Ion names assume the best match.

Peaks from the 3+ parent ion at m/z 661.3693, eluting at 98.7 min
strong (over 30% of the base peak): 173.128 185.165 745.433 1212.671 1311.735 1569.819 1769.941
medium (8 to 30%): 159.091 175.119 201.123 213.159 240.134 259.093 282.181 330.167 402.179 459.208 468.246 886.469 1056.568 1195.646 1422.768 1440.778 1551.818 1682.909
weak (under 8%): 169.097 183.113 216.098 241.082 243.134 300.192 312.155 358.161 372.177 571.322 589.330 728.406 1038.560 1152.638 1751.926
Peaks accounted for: 175.119: y1; 745.433: y6; 1212.671: y11; 1311.735: y12; 1440.778: y13; 1569.819: y14; 1682.909: y15; 1769.941: y16; 213.159: b2; 300.192: b3; 728.406: y6-NH3; 1195.646: y11-NH3; 1422.768: y13-H2O; 1551.818: y14-H2O; 1751.926: y16-H2O; 282.181: b3-H2O; 185.165: a2; 169.097: PA internal; 173.128: IS-CO internal; 183.113: IS-H2O internal; 201.123: IS internal; 240.134: PAA internal; 241.082: EE-H2O internal; 243.134: LE internal; 259.093: EE internal; 312.155: SLE-H2O internal; 330.167: SLE internal; 358.161: EEV internal; 372.177: LEE internal; 459.208: SLEE internal; 468.246: PAALD internal
Putative peptide: VISLEEVPAALDELATRR, 90%
Modified residues: none; Explained intensity: 91%; Backbone bonds with an ion: 8 of 17; Taxon: Priestia megaterium; Neutral mass: 1981.086 Da; Residues the ladder does not order: V1-I2, P8-D12, E13-R17

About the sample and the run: Source organism: Priestia megaterium NBRC 15308 = ATCC 14581. Recorded for this sample: strain: NBRC 15308 (ATCC 14581). Protein digestion was performed with trypsin. Instrument for these spectra: Q Exactive.